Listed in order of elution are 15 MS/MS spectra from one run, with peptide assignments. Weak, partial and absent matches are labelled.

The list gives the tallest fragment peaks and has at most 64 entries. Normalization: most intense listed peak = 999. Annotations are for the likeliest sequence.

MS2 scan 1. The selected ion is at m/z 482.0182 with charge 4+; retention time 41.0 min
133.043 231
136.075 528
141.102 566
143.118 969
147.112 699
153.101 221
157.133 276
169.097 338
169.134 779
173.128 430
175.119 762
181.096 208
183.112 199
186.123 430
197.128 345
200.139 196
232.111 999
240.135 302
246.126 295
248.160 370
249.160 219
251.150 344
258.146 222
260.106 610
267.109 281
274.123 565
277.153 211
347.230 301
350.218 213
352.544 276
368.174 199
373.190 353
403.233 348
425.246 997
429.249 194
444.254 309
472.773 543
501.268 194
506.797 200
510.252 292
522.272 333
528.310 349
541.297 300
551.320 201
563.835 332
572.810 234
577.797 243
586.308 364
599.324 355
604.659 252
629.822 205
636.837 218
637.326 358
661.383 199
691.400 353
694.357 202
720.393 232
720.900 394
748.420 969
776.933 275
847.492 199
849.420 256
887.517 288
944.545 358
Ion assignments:
- 133.043: immonium C(cam)
- 147.112: y1
- 246.126: a2
- 248.160: y2
- 274.123: b2
- 347.230: y3
- 350.218: internal-VLH
- 373.190: b3
- 472.773: y8 2+
- 501.268: internal-VSE(cam)K
- 510.252: internal-C(cam)VLH
- 551.320: y14 3+
- 604.659: y15 3+
- 661.383: y5
- 720.393: y12 2+
- 720.900: y12 2+ isotope
- 748.420: y6
- 776.933: y13 2+
- 847.492: y7
- 944.545: y8
Proposed sequence: LC(cam)VLHEKTPVSE(cam)KVTK - tentative, 50% / LC(cam)VLHEKTPVSEK(cam)VTK - speculative, 20% / another sequence or form - speculative, 30%
The doubt is over which residue is modified.

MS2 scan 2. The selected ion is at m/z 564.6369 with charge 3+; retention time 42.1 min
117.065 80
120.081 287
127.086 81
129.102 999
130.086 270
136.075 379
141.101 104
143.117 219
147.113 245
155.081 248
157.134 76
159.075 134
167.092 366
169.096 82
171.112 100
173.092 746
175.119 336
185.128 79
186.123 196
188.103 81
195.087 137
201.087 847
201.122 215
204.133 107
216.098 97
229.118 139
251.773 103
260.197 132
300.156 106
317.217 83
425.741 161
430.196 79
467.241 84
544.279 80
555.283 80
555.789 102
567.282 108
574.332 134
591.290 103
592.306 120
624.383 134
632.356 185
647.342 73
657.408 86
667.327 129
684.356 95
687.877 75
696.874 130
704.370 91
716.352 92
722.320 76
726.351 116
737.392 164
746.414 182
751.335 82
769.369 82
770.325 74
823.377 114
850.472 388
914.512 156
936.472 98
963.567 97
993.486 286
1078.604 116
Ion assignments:
- 129.102: y1-H2O
- 130.086: y1-NH3
- 147.113: y1
- 173.092: a2
- 201.087: b2
- 260.197: y2
- 300.156: b3
- 425.741: y7 2+
- 430.196: internal-EGKD
- 591.290: internal-PEH(cam)AV
- 624.383: y5
- 632.356: y11 2+
- 667.327: b12 2+
- 687.877: y12-H2O 2+
- 696.874: y12 2+
- 704.370: internal-PEH(cam)AVL
- 737.392: y13-H2O 2+
- 746.414: y13 2+
- 850.472: y7
- 963.567: y8
- 1078.604: y9
Proposed sequence: AEVEGKDLPEH(cam)AVLK - fair, 70% / another sequence or form - speculative, 30%

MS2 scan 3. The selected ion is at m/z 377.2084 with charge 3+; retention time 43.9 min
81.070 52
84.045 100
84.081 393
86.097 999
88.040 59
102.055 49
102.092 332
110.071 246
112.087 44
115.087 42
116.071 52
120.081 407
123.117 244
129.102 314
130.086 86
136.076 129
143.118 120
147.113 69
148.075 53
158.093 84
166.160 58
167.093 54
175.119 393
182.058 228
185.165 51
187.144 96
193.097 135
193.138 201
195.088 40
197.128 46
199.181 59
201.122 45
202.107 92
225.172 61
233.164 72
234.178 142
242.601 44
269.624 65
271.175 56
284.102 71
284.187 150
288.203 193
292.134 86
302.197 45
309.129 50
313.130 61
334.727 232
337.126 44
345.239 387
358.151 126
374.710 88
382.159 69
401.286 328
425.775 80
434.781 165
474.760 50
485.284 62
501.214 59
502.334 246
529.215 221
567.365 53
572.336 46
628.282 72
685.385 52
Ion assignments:
- 86.097: immonium L/I
- 110.071: immonium H
- 112.087: immonium R-NH3
- 136.076: immonium Y
- 158.093: y1-NH3
- 175.119: y1
- 193.097: a1
- 271.175: y2-NH3
- 288.203: y2
- 309.129: internal-HGN
- 358.151: b2
- 401.286: y3
- 502.334: y4
- 529.215: b4
- 628.282: b5
Proposed sequence: (cam)-YHGNVTLLR - tentative, 55% / YH(cam)GNVTLLR - speculative, 15% / another sequence or form - speculative, 30%
The doubt is over which residue is modified.

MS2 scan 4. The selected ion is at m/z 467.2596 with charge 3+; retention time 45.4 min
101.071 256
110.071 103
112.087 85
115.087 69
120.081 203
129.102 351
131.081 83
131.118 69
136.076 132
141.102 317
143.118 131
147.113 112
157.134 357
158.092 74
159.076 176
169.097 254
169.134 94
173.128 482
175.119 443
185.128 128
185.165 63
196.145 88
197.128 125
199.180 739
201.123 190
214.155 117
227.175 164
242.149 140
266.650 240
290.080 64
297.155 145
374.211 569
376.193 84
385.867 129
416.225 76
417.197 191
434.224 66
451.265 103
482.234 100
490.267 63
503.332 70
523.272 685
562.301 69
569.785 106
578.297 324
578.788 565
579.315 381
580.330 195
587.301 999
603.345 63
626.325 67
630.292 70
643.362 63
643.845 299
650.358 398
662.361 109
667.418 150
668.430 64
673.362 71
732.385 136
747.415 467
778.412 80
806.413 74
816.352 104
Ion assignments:
- 101.071: immonium Q
- 112.087: immonium R-NH3
- 158.092: y1-NH3
- 175.119: y1
- 199.180: a2
- 227.175: b2
- 266.650: y5 2+
- 376.193: y4
- 417.197: y7 2+
- 523.272: y9 2+
- 578.297: y10-H2O 2+
- 578.788: y10-NH3 2+
- 587.301: y10 2+
- 630.292: y6-NH3
- 643.845: y11 2+
- 816.352: y7-NH3
Proposed sequence: LLQLVE(cam)DRGSGR - tentative, 60% / LLQLVED(cam)RGSGR - speculative, 10% / another sequence or form - speculative, 30%
The doubt is over which residue is modified.

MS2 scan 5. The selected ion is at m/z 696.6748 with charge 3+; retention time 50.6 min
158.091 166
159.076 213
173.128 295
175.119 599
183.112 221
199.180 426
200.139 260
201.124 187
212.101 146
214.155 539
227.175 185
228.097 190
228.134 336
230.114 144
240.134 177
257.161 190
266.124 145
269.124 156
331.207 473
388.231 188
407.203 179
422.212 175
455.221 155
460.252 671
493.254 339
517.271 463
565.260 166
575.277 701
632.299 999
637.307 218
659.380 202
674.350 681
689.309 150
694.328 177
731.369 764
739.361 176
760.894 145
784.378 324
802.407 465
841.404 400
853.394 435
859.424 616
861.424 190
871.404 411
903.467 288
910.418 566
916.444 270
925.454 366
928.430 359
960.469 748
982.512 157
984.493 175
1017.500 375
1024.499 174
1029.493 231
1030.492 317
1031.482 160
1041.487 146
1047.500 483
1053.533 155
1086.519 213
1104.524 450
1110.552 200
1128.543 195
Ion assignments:
- 158.091: y1-NH3
- 159.076: internal-GT
- 173.128: internal-SL-CO
- 175.119: y1
- 183.112: internal-SL-H2O
- 200.139: a2
- 201.124: internal-SL
- 212.101: internal-TQ-H2O
- 228.134: b2
- 230.114: internal-TQ
- 257.161: y2-NH3
- 266.124: internal-HQ
- 331.207: y3
- 493.254: b4
- 517.271: y4
- 575.277: y16 3+
- 632.299: y5
- 637.307: b6
- 731.369: y6
- 784.378: b7
- 841.404: y7-H2O
- 853.394: b8-H2O
- 859.424: y7
- 871.404: b8
- 960.469: y8
- 984.493: b9
- 1017.500: y9
- 1086.519: y10-H2O
- 1104.524: y10
- 1110.552: b11-H2O
- 1128.543: b11
Proposed sequence: NLHQSGFSLSGTQVDE(cam)GVR - speculative, 30% / NLHQSGFSLSGTQVD(cam)EGVR - speculative, 30% / NLH(cam)QSGFSLSGTQVDEGVR - speculative, 10% / another sequence or form - speculative, 30%
The doubt is over which residue is modified.

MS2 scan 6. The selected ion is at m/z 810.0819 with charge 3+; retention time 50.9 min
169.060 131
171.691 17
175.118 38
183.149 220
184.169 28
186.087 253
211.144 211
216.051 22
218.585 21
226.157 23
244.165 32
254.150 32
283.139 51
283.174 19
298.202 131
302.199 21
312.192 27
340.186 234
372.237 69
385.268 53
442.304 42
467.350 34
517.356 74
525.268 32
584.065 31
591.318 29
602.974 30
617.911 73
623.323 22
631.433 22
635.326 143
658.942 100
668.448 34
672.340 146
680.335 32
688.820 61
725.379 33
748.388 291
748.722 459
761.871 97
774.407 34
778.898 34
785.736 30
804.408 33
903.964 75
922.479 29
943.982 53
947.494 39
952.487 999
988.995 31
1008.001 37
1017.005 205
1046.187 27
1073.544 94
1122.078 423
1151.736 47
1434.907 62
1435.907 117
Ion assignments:
- 169.060: b2-NH3
- 175.118: y1
- 183.149: internal-PL-CO
- 186.087: b2
- 211.144: internal-PL
- 283.139: b3
- 283.174: internal-PK(cam)
- 340.186: internal-PLE
- 525.268: b5
- 591.318: y5
- 680.335: y12 2+
- 748.388: y19 3+
- 748.722: y19 3+ isotope
- 761.871: y13 2+
- 804.408: precursor-NH3 3+
- 903.964: y15 2+
- 943.982: y16-NH3 2+
- 952.487: y16 2+
- 1008.001: y17-H2O 2+
- 1017.005: y17 2+
- 1073.544: y18 2+
- 1122.078: y19 2+
Proposed sequence: GQPLEPK(cam)VYTMGPPREELSSR - tentative, 40% / another sequence or form - tentative, 60%

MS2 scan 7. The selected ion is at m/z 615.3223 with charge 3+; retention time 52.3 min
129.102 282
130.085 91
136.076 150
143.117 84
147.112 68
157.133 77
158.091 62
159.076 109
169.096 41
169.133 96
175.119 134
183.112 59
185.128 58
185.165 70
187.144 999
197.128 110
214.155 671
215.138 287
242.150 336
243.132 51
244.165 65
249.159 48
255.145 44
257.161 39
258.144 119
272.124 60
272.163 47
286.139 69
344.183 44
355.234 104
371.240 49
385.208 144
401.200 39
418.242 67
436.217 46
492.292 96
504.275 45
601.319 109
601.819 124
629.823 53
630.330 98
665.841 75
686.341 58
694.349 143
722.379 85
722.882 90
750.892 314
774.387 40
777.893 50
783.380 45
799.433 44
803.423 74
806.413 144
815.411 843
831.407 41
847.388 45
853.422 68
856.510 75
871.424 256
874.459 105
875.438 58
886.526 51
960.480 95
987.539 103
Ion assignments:
- 158.091: y1-NH3
- 175.119: y1
- 187.144: a2
- 197.128: b2-H2O
- 215.138: b2
- 243.132: internal-IE
- 344.183: b3
- 504.275: y4
- 601.319: y10 2+
- 601.819: y10 2+ isotope
- 629.823: y11 2+
- 694.349: y12 2+
- 750.892: y13 2+
- 806.413: y14-H2O 2+
- 815.411: y14 2+
Proposed sequence: TIEIEGLRGANE(cam)SLER - tentative, 50% / TIEIE(cam)GLRGANESLER - speculative, 15% / another sequence or form - speculative, 35%
The doubt is over which residue is modified.

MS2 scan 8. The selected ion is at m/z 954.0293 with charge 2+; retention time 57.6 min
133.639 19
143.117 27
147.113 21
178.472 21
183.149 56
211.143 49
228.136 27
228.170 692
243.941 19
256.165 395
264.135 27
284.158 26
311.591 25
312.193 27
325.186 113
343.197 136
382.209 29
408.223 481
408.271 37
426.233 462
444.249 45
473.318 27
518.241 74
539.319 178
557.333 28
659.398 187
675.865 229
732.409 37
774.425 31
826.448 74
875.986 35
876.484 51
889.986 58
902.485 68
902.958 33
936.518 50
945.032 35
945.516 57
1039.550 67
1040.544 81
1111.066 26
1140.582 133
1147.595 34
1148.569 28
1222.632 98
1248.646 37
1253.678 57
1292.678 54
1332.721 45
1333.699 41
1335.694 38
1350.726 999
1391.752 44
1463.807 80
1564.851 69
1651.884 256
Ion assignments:
- 147.113: y1
- 183.149: internal-LP-CO
- 211.143: internal-LP
- 228.170: a2
- 256.165: b2
- 312.193: internal-TLP
- 325.186: b3-H2O
- 343.197: b3
- 426.233: b4-H2O
- 444.249: b4
- 473.318: y4
- 539.319: b5-H2O
- 557.333: b5
- 659.398: y5
- 675.865: y11 2+
- 732.409: y12 2+
- 774.425: y6
- 826.448: y14 2+
- 875.986: y15 2+
- 876.484: y15 2+ isotope
- 902.485: y7
- 945.032: precursor-H2O 2+
- 945.516: precursor-NH3 2+
- 1039.550: y8
- 1040.544: y8 isotope
- 1140.582: y9
- 1248.646: b11
- 1253.678: y10
- 1332.721: y11-H2O
- 1333.699: y11-NH3
- 1350.726: y11
- 1463.807: y12
- 1564.851: y13
- 1651.884: y14
Proposed sequence: (cam)-VVSTLPITHQDWLRGK - good, 85% / another sequence or form - speculative, 15%
Chemical formula: C86H139N25O24; Precursor mass error: +0.8 ppm; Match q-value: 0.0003; Order taken from the database: L13-G15

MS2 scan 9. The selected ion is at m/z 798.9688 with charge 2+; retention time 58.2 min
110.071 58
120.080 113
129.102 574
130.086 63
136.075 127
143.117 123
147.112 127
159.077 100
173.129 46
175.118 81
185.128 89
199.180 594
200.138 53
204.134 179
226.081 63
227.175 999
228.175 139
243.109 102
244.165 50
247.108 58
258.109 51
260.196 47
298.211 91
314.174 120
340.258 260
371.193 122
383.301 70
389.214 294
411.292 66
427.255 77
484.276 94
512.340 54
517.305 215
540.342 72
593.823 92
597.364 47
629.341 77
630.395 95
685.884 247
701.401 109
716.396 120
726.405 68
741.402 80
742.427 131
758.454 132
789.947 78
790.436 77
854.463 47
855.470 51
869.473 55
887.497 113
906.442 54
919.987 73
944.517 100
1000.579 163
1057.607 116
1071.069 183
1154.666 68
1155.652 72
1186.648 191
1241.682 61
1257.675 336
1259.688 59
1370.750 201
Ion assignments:
- 129.102: y1-H2O
- 130.086: y1-NH3
- 147.112: y1
- 185.128: internal-LA
- 199.180: a2
- 204.134: y2
- 227.175: b2
- 243.109: internal-GQG
- 258.109: internal-AE(cam)
- 298.211: internal-LLA
- 340.258: b3
- 371.193: internal-LAE(cam)
- 383.301: a4
- 389.214: y4
- 411.292: b4
- 484.276: internal-LLAE(cam)
- 517.305: y5
- 593.823: y10 2+
- 597.364: b5
- 629.341: y11 2+
- 630.395: y6
- 685.884: y12 2+
- 742.427: y13 2+
- 758.454: y7
- 869.473: y8-H2O
- 887.497: y8
- 1000.579: y9
- 1186.648: y10
- 1257.675: y11
- 1370.750: y12
Proposed sequence: ILLAE(cam)LEQLKGQGK - fair, 70% / another sequence or form - speculative, 30%

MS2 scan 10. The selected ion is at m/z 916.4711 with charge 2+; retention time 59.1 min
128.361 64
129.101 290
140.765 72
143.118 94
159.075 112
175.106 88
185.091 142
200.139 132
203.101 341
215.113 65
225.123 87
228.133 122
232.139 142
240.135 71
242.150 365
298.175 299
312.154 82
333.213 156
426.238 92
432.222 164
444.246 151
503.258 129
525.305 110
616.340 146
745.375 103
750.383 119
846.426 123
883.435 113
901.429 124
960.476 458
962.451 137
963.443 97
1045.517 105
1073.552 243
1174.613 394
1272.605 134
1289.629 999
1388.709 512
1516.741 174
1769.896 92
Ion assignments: none made
Proposed sequence: unassigned

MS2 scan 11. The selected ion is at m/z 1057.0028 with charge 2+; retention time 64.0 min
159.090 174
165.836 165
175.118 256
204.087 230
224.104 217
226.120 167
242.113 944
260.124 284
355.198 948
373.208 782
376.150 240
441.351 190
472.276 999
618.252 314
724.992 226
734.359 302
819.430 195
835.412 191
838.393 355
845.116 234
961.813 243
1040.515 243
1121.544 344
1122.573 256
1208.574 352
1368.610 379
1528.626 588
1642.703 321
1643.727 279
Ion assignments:
- 242.113: b2-H2O
- 260.124: b2
- 355.198: b3-H2O
- 373.208: b3
- 472.276: b4
- 838.393: y7
- 1121.544: y10
- 1208.574: y11
- 1368.610: y12
- 1528.626: y13
Proposed sequence: (cam)-TTIVIC(cam)C(cam)SPSVFNEAETK - tentative, 40% / another sequence or form - tentative, 60%

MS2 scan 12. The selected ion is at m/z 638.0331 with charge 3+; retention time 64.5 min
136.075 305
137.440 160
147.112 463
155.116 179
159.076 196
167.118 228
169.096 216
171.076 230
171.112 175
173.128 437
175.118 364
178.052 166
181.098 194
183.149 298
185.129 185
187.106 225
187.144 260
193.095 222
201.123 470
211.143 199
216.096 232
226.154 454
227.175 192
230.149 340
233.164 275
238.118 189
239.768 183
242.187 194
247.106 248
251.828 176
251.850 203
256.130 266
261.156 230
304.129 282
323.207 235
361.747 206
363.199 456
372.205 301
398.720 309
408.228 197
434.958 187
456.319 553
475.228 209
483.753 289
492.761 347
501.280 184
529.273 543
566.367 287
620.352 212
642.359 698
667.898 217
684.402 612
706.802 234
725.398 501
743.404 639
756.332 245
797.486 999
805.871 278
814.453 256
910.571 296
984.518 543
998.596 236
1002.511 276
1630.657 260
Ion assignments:
- 147.112: y1
- 169.096: internal-SV-H2O
- 173.128: internal-SI-CO
- 183.149: internal-PI-CO
- 187.106: internal-SV
- 201.123: internal-SI
- 211.143: internal-PI
- 227.175: internal-IL
- 363.199: b6-H2O 2+
- 372.205: b6 2+
- 398.720: b7-H2O 2+
- 456.319: y4
- 492.761: b9-H2O 2+
- 501.280: a4
- 529.273: b4
- 642.359: b5
- 684.402: y6
- 725.398: b6-H2O
- 743.404: b6
- 797.486: y7
- 910.571: y8
- 984.518: b9-H2O
- 1002.511: b9
Proposed sequence: (cam)-RESVLTATSILNNPIVK - tentative, 55% / RE(cam)SVLTATSILNNPIVK - speculative, 15% / another sequence or form - speculative, 30%
The doubt is over which residue is modified.

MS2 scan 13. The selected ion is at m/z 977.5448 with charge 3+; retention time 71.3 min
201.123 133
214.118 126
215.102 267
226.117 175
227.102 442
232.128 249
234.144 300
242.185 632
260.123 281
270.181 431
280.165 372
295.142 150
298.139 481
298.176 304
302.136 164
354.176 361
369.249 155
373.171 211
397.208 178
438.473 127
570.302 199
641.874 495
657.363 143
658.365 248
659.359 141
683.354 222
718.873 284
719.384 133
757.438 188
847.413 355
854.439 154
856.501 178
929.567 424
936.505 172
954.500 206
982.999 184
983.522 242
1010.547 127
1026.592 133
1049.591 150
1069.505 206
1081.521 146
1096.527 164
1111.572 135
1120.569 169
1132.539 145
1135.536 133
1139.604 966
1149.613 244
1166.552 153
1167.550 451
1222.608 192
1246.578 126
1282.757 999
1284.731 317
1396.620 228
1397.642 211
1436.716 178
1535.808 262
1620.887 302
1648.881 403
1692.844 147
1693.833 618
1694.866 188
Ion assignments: none made
Proposed sequence: no reliable match

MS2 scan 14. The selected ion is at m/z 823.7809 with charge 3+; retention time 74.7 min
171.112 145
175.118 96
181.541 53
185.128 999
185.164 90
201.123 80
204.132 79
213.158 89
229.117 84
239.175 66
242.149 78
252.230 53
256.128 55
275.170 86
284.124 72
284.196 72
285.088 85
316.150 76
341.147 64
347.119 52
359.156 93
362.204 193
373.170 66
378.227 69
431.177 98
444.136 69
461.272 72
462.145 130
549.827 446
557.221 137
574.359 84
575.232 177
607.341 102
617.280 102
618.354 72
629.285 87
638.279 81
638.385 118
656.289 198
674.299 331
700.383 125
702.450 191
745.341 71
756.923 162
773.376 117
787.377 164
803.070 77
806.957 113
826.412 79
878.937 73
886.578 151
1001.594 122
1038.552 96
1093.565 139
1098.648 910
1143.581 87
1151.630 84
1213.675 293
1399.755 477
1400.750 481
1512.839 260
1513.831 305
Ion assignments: none made
Proposed sequence: no confident match

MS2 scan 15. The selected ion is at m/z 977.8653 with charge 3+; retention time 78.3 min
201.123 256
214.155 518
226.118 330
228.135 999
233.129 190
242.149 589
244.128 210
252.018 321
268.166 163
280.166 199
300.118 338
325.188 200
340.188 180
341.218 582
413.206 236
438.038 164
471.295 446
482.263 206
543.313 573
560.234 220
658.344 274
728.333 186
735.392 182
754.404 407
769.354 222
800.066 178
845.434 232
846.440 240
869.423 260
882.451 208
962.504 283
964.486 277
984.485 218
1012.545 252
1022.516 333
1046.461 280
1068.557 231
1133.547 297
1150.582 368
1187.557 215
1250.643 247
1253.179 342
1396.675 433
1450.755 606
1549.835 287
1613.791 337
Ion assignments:
- 228.135: b2
- 300.118: internal-SPD
- 325.188: internal-PNI
- 341.218: b3
- 413.206: internal-ISPD
- 471.295: y4
- 482.263: internal-PDLGV
- 735.392: b7-H2O
- 754.404: y6
- 869.423: y7
- 962.504: y16 2+
- 1450.755: y12
- 1549.835: y13
Proposed sequence: NLISPDLGVVFLNVPENLKDPE(cam)PNIK - tentative, 40% / another sequence or form - tentative, 60%

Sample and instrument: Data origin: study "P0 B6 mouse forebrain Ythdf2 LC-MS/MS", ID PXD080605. The sample analysed here came from Mus musculus. The study identifies proteins that interact with the m6A reader Ythdf2 in newborn (P0) mouse forebrain, and asks how m6A loss changes these interactions. Forebrain lysates from Mettl14 Nestin-Cre conditional knockout and wild-type mice were immunoprecipitated with an anti-Ythdf2 antibody or with control IgG, and the bound proteins were analysed by LC-MS/MS. Sample details: strain: C57BL/6; material: forebrain; time: postnatal day 0; genotype: wild type; treatment: Ythdf2 antibody pull-down; extract: co-immunoprecipitation, in-gel digest. Cleavage enzyme: trypsin. Which instrument and fragmentation? Q Exactive Plus and HCD.